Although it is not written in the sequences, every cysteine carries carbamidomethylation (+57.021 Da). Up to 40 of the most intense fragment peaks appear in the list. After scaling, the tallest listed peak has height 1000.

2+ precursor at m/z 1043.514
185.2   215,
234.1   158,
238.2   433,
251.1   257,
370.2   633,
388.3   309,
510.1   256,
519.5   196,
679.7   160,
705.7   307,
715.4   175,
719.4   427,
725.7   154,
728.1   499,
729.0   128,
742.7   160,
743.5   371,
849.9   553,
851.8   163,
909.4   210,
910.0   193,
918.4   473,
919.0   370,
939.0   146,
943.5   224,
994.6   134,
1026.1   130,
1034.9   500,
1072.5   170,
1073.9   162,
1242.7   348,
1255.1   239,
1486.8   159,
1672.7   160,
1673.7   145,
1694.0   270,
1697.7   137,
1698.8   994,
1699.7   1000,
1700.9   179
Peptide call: NK(+8.01)HPDEDAVEAEGHEVK(+8.01)R(+10.01) (confident)
Theoretical neutral mass: 2085.0086 Da
Share of listed intensity explained: 55%
Bonds covered: 9 of 17
Species: Homo sapiens
Residues the ladder does not order: N1-K2, P4-D5, A8-V9, A11-E12, G13-K17
Peak labels:
- 185.2: y1
- 743.5: y6
- 943.5: y8
- 1072.5: y9
- 1242.7: y11
- 679.7: y12(2+)
- 1486.8: y13
- 1698.8: y15
- 849.9: y15(2+)
- 918.4: y16(2+)
- 251.1: b2
- 388.3: b3
- 234.1: b2-NH3
- 370.2: b3-H2O
- 1034.9: prec-H2O(2+)
- 1699.7: y15+i

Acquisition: The biological material was derived from Homo sapiens. The peptides were measured on Orbitrap Fusion. The fragment scans are low resolution (about ±0.5 m/z).